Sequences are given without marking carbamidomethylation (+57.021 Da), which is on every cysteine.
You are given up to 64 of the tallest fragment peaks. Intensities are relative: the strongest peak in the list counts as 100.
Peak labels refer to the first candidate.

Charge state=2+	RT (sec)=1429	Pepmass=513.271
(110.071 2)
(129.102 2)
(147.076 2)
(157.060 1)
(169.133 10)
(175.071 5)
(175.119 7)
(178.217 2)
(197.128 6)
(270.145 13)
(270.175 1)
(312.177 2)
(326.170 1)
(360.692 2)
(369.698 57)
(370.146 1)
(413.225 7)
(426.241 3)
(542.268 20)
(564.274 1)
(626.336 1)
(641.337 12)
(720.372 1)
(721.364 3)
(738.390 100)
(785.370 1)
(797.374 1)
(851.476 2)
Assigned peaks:
immonium H 110.071
a2 147.076
b2-H2O 157.060
internal-PV-CO 169.133
b2 175.071
y1 175.119
internal-PV 197.128
b3-H2O 270.145
y2 312.177
internal-PVE 326.170
y6-H2O^2+ 360.692
y6^2+ 369.698
y3 413.225
y7^2+ 426.241
y4 542.268
internal-PVETH 564.274
y5 641.337
y6-H2O 720.372
y6-NH3 721.364
y6 738.390
y7 851.476
Putative IDs:
#1 SSIPVETHR - 99%
Elemental formula: C43H72N14O15; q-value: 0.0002; Source protein: Endoplasmic reticulum transmembrane helix translocase (ATP13A1, Q9HD20); Residues: 561-569; Precursor neutral mass: 1024.527 Da; Peptide ends: one end was not made by the enzyme

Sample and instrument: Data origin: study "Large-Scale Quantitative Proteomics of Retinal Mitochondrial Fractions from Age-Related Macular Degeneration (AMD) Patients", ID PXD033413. Biological source: Homo sapiens. Recorded for this sample: material: retinal pigment epithelium, organelle-enriched fraction; clinical group: early AMD (Minnesota Grading System stage 2). Protease used: trypsin. The instrument was Orbitrap Fusion Lumos.